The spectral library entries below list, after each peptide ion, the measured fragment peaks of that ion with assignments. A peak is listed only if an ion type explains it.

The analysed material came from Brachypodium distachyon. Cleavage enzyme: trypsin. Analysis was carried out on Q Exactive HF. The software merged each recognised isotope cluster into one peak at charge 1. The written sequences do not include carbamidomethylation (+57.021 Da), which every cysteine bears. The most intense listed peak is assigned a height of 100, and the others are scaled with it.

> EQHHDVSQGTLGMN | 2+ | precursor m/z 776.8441
110.072 8.8% "immonium H"
133.061 100.0% "y1"
247.074 6.1% "y2-NH3"
254.152 8.2% "int(GTL-H2O)"
264.101 31.7% "y2"
272.162 8.4% "int(GTL)"
321.124 13.5% "y3"
434.207 15.0% "y4"
509.722 5.9% "b9²⁺"
560.247 14.8% "b10²⁺"
607.783 6.0% "b11-H2O²⁺"
608.278 8.1% "b11-NH3²⁺"
616.787 6.6% "b11²⁺"
647.255 16.1% "b5"
728.311 16.4% "b6-H2O"
746.318 30.4% "b6"
815.344 15.0% "b7-H2O"
833.348 8.6% "b7"
943.406 7.5% "b8-H2O"
961.414 9.7% "b8"
1018.424 5.7% "b9"
1101.471 47.9% "b10-H2O"
1119.479 10.9% "b10"
1271.573 26.1% "b12-H2O"
1289.584 53.5% "b12"
Probability correct: 0.99

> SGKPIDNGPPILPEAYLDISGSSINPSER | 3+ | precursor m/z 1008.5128
136.076 5.4% "immonium Y"
175.119 8.2% "y1"
183.150 2.6% "int(PI-CO)"
199.107 2.2% "int(PE-CO)"
201.124 6.1% "int(IS)"
211.143 3.5% "int(PI)"
227.103 15.8% "int(PE)"
273.156 6.9% "b3"
298.139 24.0% "int(PEA)"
461.204 6.0% "int(PEAY)"
471.223 3.3% "y4-NH3"
488.246 35.7% "y4"
574.283 6.3% "int(PEAYL)"
602.290 30.3% "y5"
689.315 33.3% "int(PEAYLD)"
715.368 15.9% "y6"
769.367 4.6% "y14²⁺"
802.404 29.0% "y7"
889.433 22.1% "y8"
946.457 75.5% "y9"
1015.476 7.1% "y10-H2O"
1033.491 100.0% "y10"
1076.569 16.0% "b11"
1146.578 20.6% "y11"
1172.618 5.7% "b12-NH3"
1189.659 52.6% "b12"
1261.613 38.4% "y12"
1374.680 16.6% "y13"
1486.780 6.0% "b15"
Probability correct: 0.99

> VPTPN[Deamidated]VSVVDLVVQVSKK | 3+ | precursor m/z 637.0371
129.102 39.1% "y1-H2O"
130.086 14.6% "y1-NH3"
147.113 24.0% "y1"
169.133 27.5% "a2"
171.113 52.4% "int(PT-CO)"
187.109 8.8% "int(VS)"
197.128 38.9% "b2"
199.108 44.8% "int(PT)"
201.123 10.5% "int(DL-CO)"
213.085 19.8% "int(PN[Deamidated])"
215.103 11.9% "int(N[Deamidated]V)"
216.134 10.0% "int(SK)"
228.134 16.7% "int(VQ)"
229.119 10.8% "int(DL)"
298.176 14.5% "b3"
312.154 22.5% "int(PN[Deamidated]V)"
327.203 10.9% "int(VVQ)"
362.241 28.6% "y3"
461.308 18.5% "y4"
572.340 11.4% "y5-NH3"
589.365 33.1% "y5"
597.323 10.3% "int(PN[Deamidated]VSVV)"
678.347 18.4% "b7-H2O"
688.435 100.0% "y6"
696.358 14.6% "b7"
787.502 51.4% "y7"
795.428 35.1% "b8"
900.585 10.7% "y8"
1009.524 35.3% "b10"
1015.613 52.8% "y9"
1114.676 34.3% "y10"
1122.595 11.5% "b11"
1300.788 9.1% "y12"
1611.940 39.2% "y15"
Probability correct: 0.95

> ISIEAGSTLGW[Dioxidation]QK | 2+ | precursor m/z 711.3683
129.102 100.0% "y1-H2O"
130.086 10.7% "y1-NH3"
143.118 4.8% "int(LG-CO)"
147.113 20.3% "y1"
171.114 6.3% "int(LG)"
173.128 47.3% "a2"
183.113 11.5% "b2-H2O"
197.128 5.2% "int(TL-H2O)"
201.087 7.0% "int(EA)"
201.123 54.2% "b2"
215.139 29.8% "int(TL)"
225.123 5.7% "int(IE-H2O)"
243.134 32.1% "int(IE)"
258.145 7.1% "y2-NH3"
275.170 5.4% "y2"
296.197 37.8% "b3-H2O"
314.171 7.3% "int(IEA)"
330.168 14.4% "int(SIE)"
401.204 11.8% "int(SIEA)"
443.251 5.2% "b4"
476.214 10.7% "y3-NH3"
493.241 9.2% "y3"
550.262 51.8% "y4"
663.344 16.2% "y5"
764.396 20.9% "y6"
851.426 13.0% "y7"
908.447 79.7% "y8"
961.469 4.7% "y9-H2O"
979.485 83.6% "y9"
1090.510 17.7% "y10-H2O"
1108.527 64.8% "y10"
1221.608 16.1% "y11"
1308.647 10.7% "y12"
Probability correct: 0.90